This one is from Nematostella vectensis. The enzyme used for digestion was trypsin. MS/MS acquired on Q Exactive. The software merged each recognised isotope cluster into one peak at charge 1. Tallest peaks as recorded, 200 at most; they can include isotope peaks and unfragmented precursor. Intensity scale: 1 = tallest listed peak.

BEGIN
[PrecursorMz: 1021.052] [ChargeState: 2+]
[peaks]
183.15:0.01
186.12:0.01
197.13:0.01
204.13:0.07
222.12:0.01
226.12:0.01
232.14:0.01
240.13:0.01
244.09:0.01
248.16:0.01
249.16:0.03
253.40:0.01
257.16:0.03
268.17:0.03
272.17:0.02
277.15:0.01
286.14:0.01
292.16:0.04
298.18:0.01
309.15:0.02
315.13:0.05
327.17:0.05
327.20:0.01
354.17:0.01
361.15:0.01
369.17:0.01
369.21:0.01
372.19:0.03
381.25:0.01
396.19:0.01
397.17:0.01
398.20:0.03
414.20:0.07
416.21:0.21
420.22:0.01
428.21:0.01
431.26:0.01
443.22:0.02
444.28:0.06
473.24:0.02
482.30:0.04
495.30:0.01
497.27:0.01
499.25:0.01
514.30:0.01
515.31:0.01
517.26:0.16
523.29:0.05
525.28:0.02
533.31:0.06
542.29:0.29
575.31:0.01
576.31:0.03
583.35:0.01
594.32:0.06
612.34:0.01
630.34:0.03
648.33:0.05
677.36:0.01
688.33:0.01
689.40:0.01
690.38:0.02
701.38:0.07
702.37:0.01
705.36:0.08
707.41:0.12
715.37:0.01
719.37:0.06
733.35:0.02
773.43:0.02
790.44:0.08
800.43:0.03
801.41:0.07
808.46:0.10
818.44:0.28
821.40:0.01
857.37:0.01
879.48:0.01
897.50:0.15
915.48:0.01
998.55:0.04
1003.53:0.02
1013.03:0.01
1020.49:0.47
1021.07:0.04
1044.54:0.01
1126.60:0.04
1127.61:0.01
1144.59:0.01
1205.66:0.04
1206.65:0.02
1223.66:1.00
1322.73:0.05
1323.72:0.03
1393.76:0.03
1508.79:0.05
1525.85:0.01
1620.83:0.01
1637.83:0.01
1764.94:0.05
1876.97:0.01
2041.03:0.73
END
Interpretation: IYKQDAVPGATPVAITPDGK, probability 0.99
Calculated monoisotopic mass: 2040.0892 Da
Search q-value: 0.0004
Protein: Peptidase S9 prolyl oligopeptidase catalytic domain-containing protein (NEMVEDRAFT_v1g163628, A7RWV1)
Residues: 107-126
Taxon: Nematostella vectensis
Residues whose order the peaks leave open: I1-Y2, K3-Q4, G9-A10, P12-V13, P17-D18, G19-K20
Fragment assignments: 204.13 (y2 +GK); 416.21 (y4 +PD); 517.26 (y5 +T); 630.34 (y6 +I); 701.38 (y7 +A); 897.50 (y9 +PV); 998.55 (y10 +T); 1126.60 (y12 +GA); 1223.66 (y13 +P); 612.34 (y13^2); 1322.73 (y14 +V); 1393.76 (y15 +A); 1508.79 (y16 +D); 1764.94 (y18 +KQ); 277.15 (b2 +IY); 533.31 (b4 +KQ); 648.33 (b5 +D); 719.37 (b6 +A); 818.44 (b7 +V); 1144.59 (b11); 186.12 (y2-18); 398.20 (y4-18); 499.25 (y5-18); 879.48 (y9-18); 1205.66 (y13-18); 800.43 (b7-18); 801.41 (b7-17); 1876.97 (b19-18); 249.16 (a2); 790.44 (a7); 197.13 (internal-VP); 226.12 (internal-PGA); 244.09 (internal-QD); 257.16 (internal-KQ); 268.17 (internal-AVP); 286.14 (internal-DAV); 292.16 (internal-YK); 298.18 (internal-TPV); 315.13 (internal-QDA); 327.17 (internal-PGAT); 369.21 (internal-ATPV); 372.19 (internal-KQD); 381.25 (internal-PVAI); 414.20 (internal-QDAV); 420.22 (internal-YKQ); 443.22 (internal-KQDA); 482.30 (internal-PVAIT); 523.29 (internal-PGATPV)